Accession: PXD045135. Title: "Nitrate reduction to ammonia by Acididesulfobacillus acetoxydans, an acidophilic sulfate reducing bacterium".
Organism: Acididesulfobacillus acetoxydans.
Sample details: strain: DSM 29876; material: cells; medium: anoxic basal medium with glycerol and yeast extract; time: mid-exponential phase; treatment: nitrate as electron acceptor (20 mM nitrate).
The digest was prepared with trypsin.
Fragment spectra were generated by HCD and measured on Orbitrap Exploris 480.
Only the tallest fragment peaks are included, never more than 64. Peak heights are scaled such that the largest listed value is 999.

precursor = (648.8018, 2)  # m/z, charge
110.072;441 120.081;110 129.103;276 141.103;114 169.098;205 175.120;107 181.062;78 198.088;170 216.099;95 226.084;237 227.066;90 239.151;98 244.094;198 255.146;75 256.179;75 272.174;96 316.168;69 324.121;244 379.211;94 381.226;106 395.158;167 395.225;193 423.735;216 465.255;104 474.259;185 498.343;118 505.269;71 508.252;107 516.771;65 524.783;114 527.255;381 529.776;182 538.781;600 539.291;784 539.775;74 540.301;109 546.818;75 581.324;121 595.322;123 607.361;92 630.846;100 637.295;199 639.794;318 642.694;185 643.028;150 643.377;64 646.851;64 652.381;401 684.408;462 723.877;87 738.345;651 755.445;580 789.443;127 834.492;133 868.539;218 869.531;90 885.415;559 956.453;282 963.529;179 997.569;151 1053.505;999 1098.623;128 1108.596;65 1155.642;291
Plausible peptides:
- QDPAFTEEFGR (high, 99%)
PTMs: none; Monoisotopic mass: 1295.5782 Da; Error: +8.3 ppm; Matched intensity: 37%; Backbone bonds with an ion: 8 of 10; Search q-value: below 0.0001; Protein: Tryptophan synthase beta chain (trpB, A0A8S0VXM0); Residues: 80-90; Measured neutral mass: 1295.589 Da; Residues whose order the peaks leave open: Q1-D2, F9-G10
Fragment annotation:
110.072;441[?] 120.081;110[imm F] 129.103;276[?] 141.103;114[?] 169.098;205[?] 175.120;107[y1] 181.062;78[?] 198.088;170[?] 216.099;95[a2] 226.084;237[b2-H2O] 227.066;90[b2-NH3] 239.151;98[?] 244.094;198[b2] 255.146;75[?] 256.179;75[?] 272.174;96[?] 316.168;69[int PAF] 324.121;244[b3-NH3] 379.211;94[y3] 381.226;106[?] 395.158;167[b4-NH3] 395.225;193[?] 423.735;216[?] 465.255;104[?] 474.259;185[?] 498.343;118[?] 505.269;71[?] 508.252;107[y4] 516.771;65[?] 524.783;114[?] 527.255;381[y9++] 529.776;182[?] 538.781;600[?] 539.291;784[?] 539.775;74[?] 540.301;109[?] 546.818;75[?] 581.324;121[?] 595.322;123[?] 607.361;92[?] 630.846;100[?] 637.295;199[y5] 639.794;318[precursor-H2O++] 642.694;185[?] 643.028;150[?] 643.377;64[?] 646.851;64[?] 652.381;401[?] 684.408;462[?] 723.877;87[?] 738.345;651[y6] 755.445;580[?] 789.443;127[?] 834.492;133[?] 868.539;218[?] 869.531;90[?] 885.415;559[y7] 956.453;282[y8] 963.529;179[?] 997.569;151[?] 1053.505;999[y9] 1098.623;128[?] 1108.596;65[?] 1155.642;291[?]
Probable co-eluting peptide: VRPADLHGTEIAGEIIPR/3 at m/z 648.70, with b2 (256.179); y2 (272.174); y4 (498.343); b6 (652.381); y6 (684.408); y7 (755.445); b7 (789.443); y9 (997.569); y10 (1098.623); y11 (1155.642)